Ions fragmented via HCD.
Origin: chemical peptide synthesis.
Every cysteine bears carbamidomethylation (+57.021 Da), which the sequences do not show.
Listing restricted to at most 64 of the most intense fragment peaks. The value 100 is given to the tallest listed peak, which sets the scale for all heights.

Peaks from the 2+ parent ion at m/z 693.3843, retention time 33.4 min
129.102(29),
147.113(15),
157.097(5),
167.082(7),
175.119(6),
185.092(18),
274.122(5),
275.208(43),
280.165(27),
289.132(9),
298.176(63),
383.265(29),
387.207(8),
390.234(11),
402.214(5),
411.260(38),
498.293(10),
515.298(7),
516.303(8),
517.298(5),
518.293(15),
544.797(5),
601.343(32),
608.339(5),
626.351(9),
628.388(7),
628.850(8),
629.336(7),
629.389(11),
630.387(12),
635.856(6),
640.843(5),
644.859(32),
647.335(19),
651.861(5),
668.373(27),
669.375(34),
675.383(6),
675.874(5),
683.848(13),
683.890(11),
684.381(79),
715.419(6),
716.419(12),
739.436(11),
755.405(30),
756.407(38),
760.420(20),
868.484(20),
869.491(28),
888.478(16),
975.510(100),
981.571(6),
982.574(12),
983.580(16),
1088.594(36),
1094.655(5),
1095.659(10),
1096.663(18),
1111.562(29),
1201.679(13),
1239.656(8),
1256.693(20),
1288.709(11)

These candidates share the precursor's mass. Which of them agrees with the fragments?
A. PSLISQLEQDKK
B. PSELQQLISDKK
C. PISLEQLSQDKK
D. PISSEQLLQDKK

(A)
The b and y ions that match come to 23 for A, 10 for B, 15 for C and 13 for D.

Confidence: confident
Annotated peaks: 975.510 is y8 | 684.381 is parent-H2O^2+ | 298.176 is b3 | 275.208 is y2 | 411.260 is b4 | 1088.594 is y9 | 644.859 is y11^2+ | 601.343 is y10^2+ | 1111.562 is b10 | 129.102 is y1-H2O | 383.265 is a4 | 280.165 is b3-H2O | 760.420 is y6 | 868.484 is b8 | 647.335 is y5 | 185.092 is b2 | 888.478 is y7 | 518.293 is y4 | 147.113 is y1 | 1201.679 is y10 | 1288.709 is y11 | 739.436 is b7 | 390.234 is y3 | 498.293 is b5 | 626.351 is b6 | 1239.656 is b11 | 167.082 is b2-H2O | 635.856 is y11-H2O^2+ | 608.339 is b6-H2O | 544.797 is y9^2+ | 157.097 is a2
Looks chimeric with: KCLLLSPPVAER, 2+, precursor 691.89. Ions: 175.119 is y1 | 289.132 is b2 | 402.214 is b3 | 515.298 is b4 | 628.388 is b5 | 668.373 is y6 | 715.419 is b6 | 755.405 is y7 | 981.571 is y9 | 1094.655 is y10